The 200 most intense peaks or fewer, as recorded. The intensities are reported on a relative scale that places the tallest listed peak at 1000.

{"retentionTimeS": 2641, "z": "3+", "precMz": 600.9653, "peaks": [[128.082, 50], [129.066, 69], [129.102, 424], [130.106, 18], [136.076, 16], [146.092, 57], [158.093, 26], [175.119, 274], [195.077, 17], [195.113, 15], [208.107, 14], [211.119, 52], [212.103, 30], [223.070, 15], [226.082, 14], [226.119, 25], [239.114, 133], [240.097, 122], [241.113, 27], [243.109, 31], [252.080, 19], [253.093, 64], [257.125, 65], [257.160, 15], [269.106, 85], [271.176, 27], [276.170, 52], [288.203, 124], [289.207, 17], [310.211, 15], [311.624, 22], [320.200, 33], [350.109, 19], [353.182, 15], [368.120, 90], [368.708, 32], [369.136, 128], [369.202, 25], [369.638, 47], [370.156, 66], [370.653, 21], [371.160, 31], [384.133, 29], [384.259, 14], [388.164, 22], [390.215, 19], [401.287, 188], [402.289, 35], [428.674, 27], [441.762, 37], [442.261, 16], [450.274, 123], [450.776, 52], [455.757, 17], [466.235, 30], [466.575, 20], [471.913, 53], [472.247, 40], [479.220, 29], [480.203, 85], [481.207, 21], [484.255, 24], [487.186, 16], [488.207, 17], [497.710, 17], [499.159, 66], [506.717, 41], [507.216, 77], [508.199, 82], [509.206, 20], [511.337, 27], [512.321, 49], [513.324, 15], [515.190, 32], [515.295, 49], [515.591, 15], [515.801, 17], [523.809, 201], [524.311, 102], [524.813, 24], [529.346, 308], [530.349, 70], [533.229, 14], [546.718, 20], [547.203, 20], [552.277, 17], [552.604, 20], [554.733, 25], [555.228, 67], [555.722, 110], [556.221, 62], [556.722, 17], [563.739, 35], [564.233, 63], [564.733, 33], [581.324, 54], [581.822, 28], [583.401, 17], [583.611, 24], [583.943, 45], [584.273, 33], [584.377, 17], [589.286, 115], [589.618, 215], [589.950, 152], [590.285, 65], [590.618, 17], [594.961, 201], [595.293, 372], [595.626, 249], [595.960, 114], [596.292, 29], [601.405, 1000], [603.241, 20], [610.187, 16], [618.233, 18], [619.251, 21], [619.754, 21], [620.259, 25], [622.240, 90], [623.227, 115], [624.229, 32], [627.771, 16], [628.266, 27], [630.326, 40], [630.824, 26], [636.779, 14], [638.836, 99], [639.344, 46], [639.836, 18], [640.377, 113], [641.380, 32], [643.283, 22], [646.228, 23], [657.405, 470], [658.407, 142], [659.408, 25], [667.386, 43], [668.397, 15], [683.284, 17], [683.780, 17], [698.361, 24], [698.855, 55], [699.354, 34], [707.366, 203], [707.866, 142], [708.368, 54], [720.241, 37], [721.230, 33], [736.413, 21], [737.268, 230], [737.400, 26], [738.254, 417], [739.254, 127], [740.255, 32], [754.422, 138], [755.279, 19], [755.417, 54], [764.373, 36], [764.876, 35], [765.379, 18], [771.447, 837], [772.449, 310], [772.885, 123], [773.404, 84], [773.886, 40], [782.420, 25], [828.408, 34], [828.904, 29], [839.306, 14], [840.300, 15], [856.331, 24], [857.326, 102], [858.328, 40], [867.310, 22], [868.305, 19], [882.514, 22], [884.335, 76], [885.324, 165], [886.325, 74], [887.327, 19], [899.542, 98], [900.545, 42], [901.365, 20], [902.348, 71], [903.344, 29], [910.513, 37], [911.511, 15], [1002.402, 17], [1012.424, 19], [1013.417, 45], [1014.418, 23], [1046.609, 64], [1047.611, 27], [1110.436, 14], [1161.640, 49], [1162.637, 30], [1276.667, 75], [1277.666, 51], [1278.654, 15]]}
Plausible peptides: {"QQMHDDFKNQQLIR": 0.99}
Mods: none
Calculated mass: 1799.8737 Da
Precursor mass error: +0.2 ppm
Observed mass: 1799.874 Da
Order taken from the database: none
Peak annotations:
m/z 158.093: y1-NH3
m/z 175.119: y1
m/z 239.114: b2-H2O
m/z 240.097: b2-NH3
m/z 241.113: int(MH-CO)
m/z 243.109: int(NQ)
m/z 253.093: int(HD)
m/z 257.125: b2
m/z 269.106: int(MH)
m/z 271.176: y2-NH3
m/z 276.170: int(FK)
m/z 288.203: y2
m/z 289.207: y2 iso1
m/z 311.624: b5-H2O++
m/z 368.120: int(HDD)
m/z 369.136: b6-H2O++
m/z 369.638: b6-H2O++ iso1
m/z 370.156: b3-H2O
m/z 371.160: b3-H2O iso1
m/z 384.133: int(MHD)
m/z 384.259: y3-NH3
m/z 388.164: b3
m/z 390.215: int(FKN)
m/z 401.287: y3
m/z 402.289: y3 iso1
m/z 441.762: y7-NH3++
m/z 442.261: y7-NH3++ iso1
m/z 450.274: y7++
m/z 450.776: y7++ iso1
m/z 471.913: y11+++
m/z 472.247: y11+++ iso1
m/z 484.255: int(NQQL)
m/z 499.159: int(MHDD)
m/z 506.717: b8-H2O++
m/z 507.216: b4-H2O
m/z 508.199: b4-NH3
m/z 509.206: b4-NH3 iso1
m/z 511.337: y4-H2O
m/z 512.321: y4-NH3
m/z 513.324: y4-NH3 iso1
m/z 515.190: int(HDDF)
m/z 515.295: y8-NH3++
m/z 515.591: y12+++
m/z 515.801: y8-NH3++ iso1
m/z 523.809: y8++
m/z 524.311: y8++ iso1
m/z 524.813: y8++ iso2
m/z 529.346: y4
m/z 530.349: y4 iso1
m/z 563.739: b9-H2O++
m/z 564.233: b9-NH3++
m/z 564.733: b9-NH3++ iso1
m/z 581.324: y9++
m/z 581.822: y9++ iso1
m/z 594.961: parent-H2O+++
m/z 595.293: parent-NH3+++
m/z 595.626: parent-NH3+++ iso1
m/z 595.960: parent-NH3+++ iso2
m/z 596.292: parent-NH3+++ iso3
m/z 622.240: b5-H2O
m/z 623.227: b5-NH3
m/z 624.229: b5-NH3 iso1
m/z 627.771: b10-H2O++
m/z 628.266: b10-NH3++
m/z 630.326: y10-NH3++
m/z 630.824: y10-NH3++ iso1
m/z 636.779: b10++
m/z 638.836: y10++
m/z 640.377: y5-NH3
m/z 641.380: y5-NH3 iso1
m/z 657.405: y5
m/z 658.407: y5 iso1
m/z 659.408: y5 iso2
m/z 698.361: y11-H2O++
m/z 698.855: y11-NH3++
m/z 699.354: y11-NH3++ iso1
m/z 707.366: y11++
m/z 707.866: y11++ iso1
m/z 708.368: y11++ iso2
m/z 737.268: b6-H2O
m/z 738.254: b6-NH3
m/z 739.254: b6-NH3 iso1
m/z 740.255: b6-NH3 iso2
m/z 754.422: y6-NH3
m/z 755.279: b6
m/z 764.373: y12-NH3++
m/z 764.876: y12-NH3++ iso1
m/z 765.379: y12-NH3++ iso2
m/z 771.447: y6
m/z 772.449: y6 iso1
m/z 772.885: y12++
m/z 828.408: y13-NH3++
m/z 828.904: y13-NH3++ iso1
m/z 882.514: y7-NH3
m/z 884.335: b7-H2O
m/z 885.324: b7-NH3
m/z 886.325: b7-NH3 iso1
m/z 887.327: b7-NH3 iso2
m/z 899.542: y7
m/z 900.545: y7 iso1
m/z 902.348: b7
m/z 903.344: b7 iso1
m/z 1012.424: b8-H2O
m/z 1013.417: b8-NH3
m/z 1014.418: b8-NH3 iso1
m/z 1046.609: y8
m/z 1047.611: y8 iso1
m/z 1161.640: y9
m/z 1162.637: y9 iso1
m/z 1276.667: y10
m/z 1277.666: y10 iso1

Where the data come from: Organism of origin: Segatella baroniae B14. Sample conditions: strain: B14; material: cells; medium: M2-B. The sample was digested using trypsin. MS2 spectra: HCD, acquired on Q Exactive HF.